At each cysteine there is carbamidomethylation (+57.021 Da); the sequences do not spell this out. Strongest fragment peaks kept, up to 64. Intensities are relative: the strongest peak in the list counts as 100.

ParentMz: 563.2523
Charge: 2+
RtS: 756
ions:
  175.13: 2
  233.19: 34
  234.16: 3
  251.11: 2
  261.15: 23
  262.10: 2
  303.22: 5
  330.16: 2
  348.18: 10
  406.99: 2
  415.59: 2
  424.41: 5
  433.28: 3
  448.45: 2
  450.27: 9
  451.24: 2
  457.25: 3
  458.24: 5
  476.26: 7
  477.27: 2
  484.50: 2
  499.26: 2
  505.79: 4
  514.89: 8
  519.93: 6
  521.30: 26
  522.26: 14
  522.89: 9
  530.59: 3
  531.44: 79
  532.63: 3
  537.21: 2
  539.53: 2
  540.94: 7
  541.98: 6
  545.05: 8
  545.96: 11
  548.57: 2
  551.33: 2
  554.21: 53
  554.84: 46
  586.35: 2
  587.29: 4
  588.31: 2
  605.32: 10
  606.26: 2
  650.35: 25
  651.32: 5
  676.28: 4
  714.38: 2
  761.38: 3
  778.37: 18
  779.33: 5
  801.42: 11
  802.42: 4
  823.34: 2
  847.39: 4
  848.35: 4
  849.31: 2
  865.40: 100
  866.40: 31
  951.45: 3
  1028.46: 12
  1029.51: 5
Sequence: PYSQEAM(ox)QR, probability 99%
Formula: C46H72N14O17S
Monoisotopic mass: 1124.4921 Da
Bond coverage: 8 of 8
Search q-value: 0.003
Neutral mass: 1124.490 Da
Cleavage: one end was not made by the enzyme
Order not shown by the fragments: none
Identified fragments:
y1 175.13
y2 303.22
y3 450.27
y4 521.30
y5 650.35
y6 778.37
y7 865.40
y8 1028.46
y8^2 514.89
b2 261.15
b3 348.18
b4 476.26
b5 605.32
b6 676.28
b7 823.34
b8 951.45
y6-17 761.38
y7-18 847.39
b3-18 330.16
b4-18 458.24
b5-18 587.29
a2 233.19
p-18^2 554.21
y3 13C 451.24
b4 13C 477.27
b5 13C 606.26
y5 13C 651.32
y6 13C 779.33
y7 13C 866.40
y8 13C 1029.51

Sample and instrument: Experimental condition: run type: standard; material: synthetic tryptic peptide pool. Instrument and fragmentation method: Orbitrap Fusion ETD, CID. MS2 resolution: low (0.5 m/z tolerance). These are synthetic peptides, not a digest.